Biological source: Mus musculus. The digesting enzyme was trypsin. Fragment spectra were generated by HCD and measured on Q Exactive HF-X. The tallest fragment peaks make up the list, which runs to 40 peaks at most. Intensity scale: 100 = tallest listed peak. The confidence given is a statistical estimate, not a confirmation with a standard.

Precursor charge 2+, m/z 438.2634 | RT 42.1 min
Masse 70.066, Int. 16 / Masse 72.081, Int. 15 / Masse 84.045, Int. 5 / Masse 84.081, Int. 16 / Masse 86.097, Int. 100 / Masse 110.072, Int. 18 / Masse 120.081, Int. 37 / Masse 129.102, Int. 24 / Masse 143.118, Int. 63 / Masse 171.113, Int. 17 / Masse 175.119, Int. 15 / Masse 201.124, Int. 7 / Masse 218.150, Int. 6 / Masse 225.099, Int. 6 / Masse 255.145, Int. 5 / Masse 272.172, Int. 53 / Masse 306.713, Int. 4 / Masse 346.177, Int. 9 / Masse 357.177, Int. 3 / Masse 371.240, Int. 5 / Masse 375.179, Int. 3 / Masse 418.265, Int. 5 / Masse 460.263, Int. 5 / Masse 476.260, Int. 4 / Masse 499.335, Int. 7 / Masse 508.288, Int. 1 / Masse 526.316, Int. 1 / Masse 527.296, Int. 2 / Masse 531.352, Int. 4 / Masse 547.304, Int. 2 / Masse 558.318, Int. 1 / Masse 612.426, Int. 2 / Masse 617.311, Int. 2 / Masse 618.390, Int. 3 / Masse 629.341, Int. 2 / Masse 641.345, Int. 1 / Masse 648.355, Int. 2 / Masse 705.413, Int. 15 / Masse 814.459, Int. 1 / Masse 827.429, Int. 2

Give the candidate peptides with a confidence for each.
GLSSLSLAK
Est. probability: 99%
Other possibilities: none found

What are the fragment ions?
imm(K-NH3) (84.081), imm(L/I) (86.097), y1-H2O (129.102), a2 (143.118), b2 (171.113), y2-NH3 (201.124), y2 (218.150), y4 (418.265), y5 (531.352), y6 (618.390), y7 (705.413)

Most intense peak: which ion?
m/z 86.097 is identified as imm(L/I), representing the immonium ion of leucine or isoleucine.

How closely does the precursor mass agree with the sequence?
The calculated m/z equals 438.2635; accordingly, the error equals -0.2 ppm.